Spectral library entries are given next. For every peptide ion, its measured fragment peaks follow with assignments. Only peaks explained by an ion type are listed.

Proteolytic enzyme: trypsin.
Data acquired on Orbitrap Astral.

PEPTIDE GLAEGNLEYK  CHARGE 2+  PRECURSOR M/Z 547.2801
129.102|43 = y1-H2O
130.086|16 = y1-NH3
143.118|100 = a2
147.113|19 = y1
171.113|60 = b2
173.092|11 = int AE-CO
201.087|14 = int AE
242.150|19 = b3
310.176|21 = y2
439.219|10 = y3
723.367|26 = y6
852.409|17 = y7
923.445|41 = y8
How sure: 0.99

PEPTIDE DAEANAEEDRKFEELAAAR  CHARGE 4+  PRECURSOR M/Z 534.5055
158.092|13 = y1-NH3
159.076|100 = a2
169.061|8 = b2-H2O
173.092|17 = int AE-CO
175.119|15 = y1
183.076|8 = int AE-H2O
186.087|18 = int AN
187.071|36 = b2
201.087|16 = int AE
317.193|12 = y3
388.229|23 = y4
501.313|15 = y5
545.608|25 = y14^3
583.621|9 = y15^3
595.836|13 = y10^2
607.300|21 = y16^3
630.355|17 = y6
653.347|7 = y11^2
717.869|26 = y12^2
759.400|13 = y7
773.386|8 = y13-H2O^2
782.390|30 = y13^2
817.909|40 = y14^2
874.930|36 = y15^2
How sure: 0.99

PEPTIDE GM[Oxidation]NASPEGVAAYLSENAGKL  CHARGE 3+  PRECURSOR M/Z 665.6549
136.075|100 = immonium Y
186.087|12 = int NA
186.124|24 = int GK
205.064|24 = b2
227.102|10 = int PE
235.107|11 = int AY
260.196|17 = y2
317.218|21 = y3
319.107|13 = b3
331.125|12 = int SEN
383.192|15 = int PEGV
390.144|25 = b4
459.165|14 = b5-H2O
460.150|10 = b5-NH3
477.174|17 = b5
502.298|25 = y5
525.265|10 = int PEGVAA
631.340|15 = y6
700.361|11 = y7-H2O
718.371|61 = y7
742.281|11 = b8-H2O
743.266|16 = b8-NH3
760.292|33 = b8
831.456|42 = y8
859.358|15 = b9
994.521|26 = y9
1001.435|23 = b11
1065.558|37 = y10
1136.594|12 = y11
How sure: 0.99